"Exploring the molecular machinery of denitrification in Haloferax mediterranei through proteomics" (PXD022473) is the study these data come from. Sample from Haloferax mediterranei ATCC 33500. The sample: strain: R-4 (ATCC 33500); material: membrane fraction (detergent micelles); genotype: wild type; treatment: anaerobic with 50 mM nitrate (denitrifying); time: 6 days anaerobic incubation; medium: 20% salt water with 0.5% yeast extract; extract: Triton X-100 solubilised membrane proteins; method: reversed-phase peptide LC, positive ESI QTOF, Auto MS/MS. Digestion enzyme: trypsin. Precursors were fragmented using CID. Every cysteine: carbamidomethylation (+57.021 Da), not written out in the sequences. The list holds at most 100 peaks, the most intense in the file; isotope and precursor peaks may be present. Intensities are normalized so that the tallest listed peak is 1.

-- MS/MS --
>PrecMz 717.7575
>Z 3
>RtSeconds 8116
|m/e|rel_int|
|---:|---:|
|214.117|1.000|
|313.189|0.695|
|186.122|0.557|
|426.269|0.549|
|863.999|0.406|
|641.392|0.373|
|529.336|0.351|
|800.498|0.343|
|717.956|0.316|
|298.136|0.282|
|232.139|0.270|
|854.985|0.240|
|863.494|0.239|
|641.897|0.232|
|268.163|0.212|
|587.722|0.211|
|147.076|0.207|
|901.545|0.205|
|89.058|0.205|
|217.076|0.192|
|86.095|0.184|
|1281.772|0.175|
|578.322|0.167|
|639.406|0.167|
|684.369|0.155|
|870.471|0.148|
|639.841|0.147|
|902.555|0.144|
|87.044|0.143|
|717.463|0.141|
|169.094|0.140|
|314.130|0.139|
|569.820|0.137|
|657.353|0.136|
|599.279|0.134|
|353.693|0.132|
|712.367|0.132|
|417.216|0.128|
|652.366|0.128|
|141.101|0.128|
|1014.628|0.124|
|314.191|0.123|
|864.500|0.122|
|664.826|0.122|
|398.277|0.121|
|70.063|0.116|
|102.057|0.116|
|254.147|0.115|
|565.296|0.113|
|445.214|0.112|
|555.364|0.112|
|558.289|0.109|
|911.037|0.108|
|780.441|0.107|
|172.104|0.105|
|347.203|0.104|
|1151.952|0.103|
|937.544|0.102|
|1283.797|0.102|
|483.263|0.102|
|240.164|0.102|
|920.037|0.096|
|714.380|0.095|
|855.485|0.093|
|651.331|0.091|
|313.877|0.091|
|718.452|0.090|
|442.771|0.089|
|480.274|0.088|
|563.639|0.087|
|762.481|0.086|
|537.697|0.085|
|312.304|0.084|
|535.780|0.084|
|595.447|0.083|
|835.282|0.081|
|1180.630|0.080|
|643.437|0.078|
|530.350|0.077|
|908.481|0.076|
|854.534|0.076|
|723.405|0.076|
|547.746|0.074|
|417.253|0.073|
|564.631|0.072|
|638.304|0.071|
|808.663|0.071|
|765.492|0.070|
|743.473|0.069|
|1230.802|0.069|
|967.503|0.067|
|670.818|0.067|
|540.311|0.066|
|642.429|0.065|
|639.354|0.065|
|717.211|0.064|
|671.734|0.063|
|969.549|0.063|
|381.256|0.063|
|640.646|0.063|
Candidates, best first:
1) NVVIPEAFPGILTGTILALGR, 99%
Elemental formula: C100H167N25O27 | Precursor error: +2.0 ppm | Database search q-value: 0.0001 | Observed mass: 2150.251 Da
Fragment matches: 232.139 y2, 529.336 y5, 642.429 y6, 743.473 y7, 800.498 y8, 901.545 y9, 1014.628 y10, 1281.772 y13, 641.392 y13²⁺, 863.494 y17²⁺, 920.037 y18²⁺, 214.117 b2, 313.189 b3, 426.269 b4, 652.366 b6, 723.405 b7, 870.471 b8, 854.985 y17-NH3²⁺, 911.037 y18-H2O²⁺, 186.122 a2, 398.277 a4, 268.163 int. PGI, 298.136 int. PEA, 599.279 int. PEAFPG, 70.063 imm. P, 86.095 imm. L/I, 314.191 b3 M+1, 641.897 y13²⁺ M+1, 855.485 y17-NH3²⁺ M+1, 863.999 y17²⁺ M+1, 864.500 y17²⁺ M+2, 902.555 y9 M+1